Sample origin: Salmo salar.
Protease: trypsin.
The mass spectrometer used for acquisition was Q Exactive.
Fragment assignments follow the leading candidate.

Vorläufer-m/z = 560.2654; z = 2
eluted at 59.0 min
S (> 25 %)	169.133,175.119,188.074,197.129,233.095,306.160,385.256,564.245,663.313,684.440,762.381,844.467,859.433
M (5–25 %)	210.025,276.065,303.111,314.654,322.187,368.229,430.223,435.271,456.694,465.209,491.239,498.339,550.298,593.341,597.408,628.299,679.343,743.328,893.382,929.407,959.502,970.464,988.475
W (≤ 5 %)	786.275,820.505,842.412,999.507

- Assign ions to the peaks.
  y1 = 175.12; b2 = 276.07; y3-NH3 = 368.23; y3 = 385.26; y4 = 498.34; y5 = 597.41; y6 = 684.44; y7 = 844.47; y8 = 959.50

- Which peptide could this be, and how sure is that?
  C[+57.0215]DC[+57.0215]SVLPLR [0.99]
Probable co-eluting peptide: MEPVVEEMR/2 at m/z 560.26, with y2 = 306.16; y4 = 564.25; y5 = 663.31; y6 = 762.38; y7 = 859.43; y8 = 988.48